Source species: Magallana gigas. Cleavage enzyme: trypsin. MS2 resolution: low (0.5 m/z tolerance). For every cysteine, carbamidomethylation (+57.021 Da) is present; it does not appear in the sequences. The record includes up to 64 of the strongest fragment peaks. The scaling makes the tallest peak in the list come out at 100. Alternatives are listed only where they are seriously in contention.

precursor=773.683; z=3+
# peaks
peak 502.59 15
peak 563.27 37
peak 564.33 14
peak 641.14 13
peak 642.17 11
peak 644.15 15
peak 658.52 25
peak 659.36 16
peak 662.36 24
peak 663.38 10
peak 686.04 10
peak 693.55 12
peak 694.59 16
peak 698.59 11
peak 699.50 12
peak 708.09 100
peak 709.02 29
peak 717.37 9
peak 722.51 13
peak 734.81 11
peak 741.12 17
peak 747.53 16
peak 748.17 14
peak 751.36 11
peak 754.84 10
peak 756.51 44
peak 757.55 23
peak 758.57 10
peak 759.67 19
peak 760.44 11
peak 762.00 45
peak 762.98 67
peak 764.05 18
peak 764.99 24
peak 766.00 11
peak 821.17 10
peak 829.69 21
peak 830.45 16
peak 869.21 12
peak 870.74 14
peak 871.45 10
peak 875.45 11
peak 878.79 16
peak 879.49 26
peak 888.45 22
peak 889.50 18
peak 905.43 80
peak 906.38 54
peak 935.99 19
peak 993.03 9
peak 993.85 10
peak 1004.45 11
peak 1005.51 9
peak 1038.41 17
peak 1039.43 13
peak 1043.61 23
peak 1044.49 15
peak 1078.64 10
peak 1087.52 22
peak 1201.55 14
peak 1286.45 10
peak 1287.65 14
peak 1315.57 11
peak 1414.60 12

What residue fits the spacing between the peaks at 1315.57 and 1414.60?
Observed difference: 99.03. Matching residue: valine (V). Residue mass: 99.07.

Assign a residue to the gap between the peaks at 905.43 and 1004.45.
The residue mass of valine (V) is 99.07, which matches the gap of 99.02.

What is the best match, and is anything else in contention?
KMEIDEEYYNVQDVNNTSK
Estimated confidence: 0.99
Other possibilities: none close

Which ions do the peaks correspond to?
y5+ = 563.27 | y5+ 13C = 564.33 | b10++ = 658.52 | y6+ = 662.36 | y6+ 13C = 663.38 | b11++ = 708.09 | b12-H2O++ = 762.98 | b13++ = 829.69 | b7+ = 875.45 | b14++ = 878.79 | y8+ = 905.43 | y8+ 13C = 906.38 | b15++ = 935.99 | b16++ = 993.03 | y9+ = 1004.45 | b8+ = 1038.41 | b8+ 13C = 1039.43 | b17++ = 1043.61 | b9+ = 1201.55 | b10+ = 1315.57 | b11+ = 1414.60

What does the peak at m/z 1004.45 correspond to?
The peak at m/z 1004.45 belongs to y9+, i.e. the last 9 residues (VQDVNNTSK), charge 1+.